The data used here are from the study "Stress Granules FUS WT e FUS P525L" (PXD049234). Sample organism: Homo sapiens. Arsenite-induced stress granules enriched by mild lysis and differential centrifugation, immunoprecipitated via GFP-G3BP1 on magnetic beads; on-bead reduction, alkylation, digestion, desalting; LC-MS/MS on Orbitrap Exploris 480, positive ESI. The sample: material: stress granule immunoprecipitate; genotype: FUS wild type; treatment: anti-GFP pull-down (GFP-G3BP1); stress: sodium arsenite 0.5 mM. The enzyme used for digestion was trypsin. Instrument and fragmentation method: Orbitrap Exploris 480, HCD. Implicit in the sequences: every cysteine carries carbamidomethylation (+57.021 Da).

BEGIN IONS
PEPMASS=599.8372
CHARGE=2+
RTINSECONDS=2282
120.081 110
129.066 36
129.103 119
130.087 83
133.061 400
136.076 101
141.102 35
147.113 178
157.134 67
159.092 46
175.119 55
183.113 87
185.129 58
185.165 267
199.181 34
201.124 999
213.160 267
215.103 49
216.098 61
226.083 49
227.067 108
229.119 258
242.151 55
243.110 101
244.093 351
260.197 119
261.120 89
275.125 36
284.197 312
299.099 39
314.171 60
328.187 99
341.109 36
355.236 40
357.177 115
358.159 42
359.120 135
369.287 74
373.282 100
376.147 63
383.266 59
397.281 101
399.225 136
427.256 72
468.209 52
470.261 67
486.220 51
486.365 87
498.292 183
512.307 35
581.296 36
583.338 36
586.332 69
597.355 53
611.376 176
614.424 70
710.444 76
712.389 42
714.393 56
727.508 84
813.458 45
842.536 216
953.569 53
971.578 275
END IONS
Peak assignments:
133.061: y1
185.165: a2
213.160: b2
243.110: y2-H2O
244.093: y2-NH3
261.120: y2
284.197: b3
314.171: internal-VDV
328.187: internal-IVD
357.177: internal-IDQ
359.120: y3-NH3
369.287: a4
376.147: y3
383.266: internal-VAIV
397.281: b4
399.225: internal-AIVD
427.256: internal-IVDV
611.376: b6
710.444: b7
Putative IDs: {"LVAIVDVIDQN": "99%"}
PTMs: none; Elemental formula: C53H91N13O18; Theoretical neutral mass: 1197.6605 Da; Mass error: -0.5 ppm; Matched intensity: 40%; Backbone bonds with an ion: 8 of 10; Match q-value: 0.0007; Protein match: Large ribosomal subunit protein eL14 (RPL14, P50914); Location: 24-34; Species: Homo sapiens; Termini: one end was not made by the enzyme; Residues whose order the peaks leave open: L1-V2, V5-D6